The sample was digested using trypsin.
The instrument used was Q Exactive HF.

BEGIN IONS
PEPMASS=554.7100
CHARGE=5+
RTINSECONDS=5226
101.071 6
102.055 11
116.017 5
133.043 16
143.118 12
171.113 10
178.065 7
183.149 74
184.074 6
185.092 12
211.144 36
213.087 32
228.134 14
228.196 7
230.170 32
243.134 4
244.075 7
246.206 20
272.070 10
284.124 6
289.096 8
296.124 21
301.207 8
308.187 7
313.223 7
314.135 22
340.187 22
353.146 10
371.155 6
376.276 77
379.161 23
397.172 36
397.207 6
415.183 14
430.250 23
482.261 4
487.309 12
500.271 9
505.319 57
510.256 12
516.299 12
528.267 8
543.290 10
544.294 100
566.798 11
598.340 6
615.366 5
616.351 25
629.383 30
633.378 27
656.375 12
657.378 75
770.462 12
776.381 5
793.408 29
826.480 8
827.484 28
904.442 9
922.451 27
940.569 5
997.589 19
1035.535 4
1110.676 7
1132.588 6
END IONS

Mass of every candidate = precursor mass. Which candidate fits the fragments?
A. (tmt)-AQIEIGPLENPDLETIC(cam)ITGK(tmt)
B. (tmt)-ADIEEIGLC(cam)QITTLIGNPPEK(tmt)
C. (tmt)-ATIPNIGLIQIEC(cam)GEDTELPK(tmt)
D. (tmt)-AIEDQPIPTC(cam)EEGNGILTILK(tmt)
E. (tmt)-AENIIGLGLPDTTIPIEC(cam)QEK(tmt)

It is E, (tmt)-AENIIGLGLPDTTIPIEC(cam)QEK(tmt).

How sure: high
Assigned peaks:
  101.071 immonium Q
  102.055 immonium E
  133.043 immonium C(cam)
  143.118 internal-IG-CO
  171.113 internal-IG
  183.149 internal-LP-CO
  185.092 internal-PD-CO
  211.144 internal-LP
  213.087 internal-PD
  228.134 internal-NI
  230.170 whole tag
  243.134 internal-IE
  289.096 internal-C(cam)Q
  296.124 internal-PDT-H2O
  301.207 b1
  308.187 y3-H2O^2
  314.135 internal-PDT
  340.187 internal-PIE
  376.276 y1
  397.207 y4^2
  415.183 internal-PDTT
  430.250 b2
  487.309 y2-H2O
  505.319 y2
  516.299 a3
  528.267 internal-PDTTI
  544.294 b3
  566.798 y7^2
  615.366 y3-H2O
  616.351 y3-NH3
  629.383 a4
  633.378 y3
  657.378 b4
  770.462 b5
  776.381 y4-NH3
  793.408 y4
  827.484 b6
  904.442 y5-H2O
  922.451 y5
  940.569 b7
  997.589 b8
  1035.535 y6
  1110.676 b9
  1132.588 y7